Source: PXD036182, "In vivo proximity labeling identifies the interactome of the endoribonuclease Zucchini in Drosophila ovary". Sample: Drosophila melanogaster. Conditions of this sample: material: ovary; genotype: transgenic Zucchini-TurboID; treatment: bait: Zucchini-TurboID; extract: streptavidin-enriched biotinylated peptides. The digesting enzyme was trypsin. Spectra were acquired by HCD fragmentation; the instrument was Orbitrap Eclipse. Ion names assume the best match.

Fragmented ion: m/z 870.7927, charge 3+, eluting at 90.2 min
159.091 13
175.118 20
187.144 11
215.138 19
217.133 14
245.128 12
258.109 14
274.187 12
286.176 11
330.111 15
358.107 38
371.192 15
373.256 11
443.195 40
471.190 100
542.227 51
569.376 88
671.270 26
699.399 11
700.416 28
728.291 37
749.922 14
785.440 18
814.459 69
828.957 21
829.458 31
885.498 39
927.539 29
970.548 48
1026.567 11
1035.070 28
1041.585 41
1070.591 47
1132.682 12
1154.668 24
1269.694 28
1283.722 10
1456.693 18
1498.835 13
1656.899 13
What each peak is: 175.118 -> y1+ +R; 274.187 -> y2+ +V; 373.256 -> y3+ +V; 569.376 -> y5+ +PV; 700.416 -> y6+ +M; 814.459 -> y7+ +N; 927.539 -> y8+ +L; 1041.585 -> y9+ +N; 1154.668 -> y10+ +L; 1269.694 -> y11+ +D; 699.399 -> y12++ +K; 1498.835 -> y13+ +T; 749.922 -> y13++; 785.440 -> y14++ +A; 1656.899 -> y15+ +S; 828.957 -> y15++; 885.498 -> y16++ +I; 970.548 -> y18++ +GI; 1035.070 -> y19++ +E; 1070.591 -> y20++ +A; 358.107 -> b3+ +C(+39.99)DV; 471.190 -> b4+ +I; 542.227 -> b5+ +A; 671.270 -> b6+ +E; 728.291 -> b7+ +G; 1456.693 -> b14+; 1026.567 -> y19-NH3++; 330.111 -> a3+; 443.195 -> a4+; 258.109 -> internal AEG; 371.192 -> internal IAEG; 829.458 -> y15++ M+1
Sequence: C(+39.99)DVIAEGIISATKDLNLNMPVVVR
Est. probability: 0.70
Could also be: another sequence or form, probability 0.30
Observed mass: 2609.356 Da